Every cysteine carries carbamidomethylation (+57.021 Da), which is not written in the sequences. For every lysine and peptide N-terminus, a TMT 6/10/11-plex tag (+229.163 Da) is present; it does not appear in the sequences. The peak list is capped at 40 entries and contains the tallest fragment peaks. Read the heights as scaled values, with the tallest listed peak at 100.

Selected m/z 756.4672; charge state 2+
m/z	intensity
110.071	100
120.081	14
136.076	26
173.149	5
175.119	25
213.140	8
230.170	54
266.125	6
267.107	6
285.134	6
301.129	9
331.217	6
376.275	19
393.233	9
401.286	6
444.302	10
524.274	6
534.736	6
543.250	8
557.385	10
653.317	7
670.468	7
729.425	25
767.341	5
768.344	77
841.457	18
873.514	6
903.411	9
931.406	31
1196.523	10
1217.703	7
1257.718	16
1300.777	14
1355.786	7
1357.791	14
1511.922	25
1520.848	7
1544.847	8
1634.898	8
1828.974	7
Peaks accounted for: {"376.275": "y1 +K", "331.217": "b1 +T", "444.302": "b2 +L", "557.385": "b3 +L", "670.468": "b4 +L", "1511.922": "prec", "120.081": "imm. F", "230.170": "tag ion"}
Putative peptide: TLLLMSFTK
Reliability: fairly confident
Modified residues: only the fixed ones
Monoisotopic mass: 1510.9199 Da
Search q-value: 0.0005
Protein match: Trafficking protein particle complex subunit 10 (TRAPPC10, P48553)
Protein's organism: Homo sapiens
Residues the ladder does not order: M5-T8

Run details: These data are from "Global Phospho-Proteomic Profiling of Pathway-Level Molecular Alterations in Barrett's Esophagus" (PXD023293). organism=Homo sapiens. Recorded for this sample: material: esophageal biopsy; multiplexed: Barrett's esophagus, paired adjacent normal and non-Barrett's control biopsies. Cleavage enzyme: trypsin. The experiment used Q Exactive HF-X as its mass spectrometer. Processing: isotope clusters collapsed and converted to charge 1; other peaks left as measured.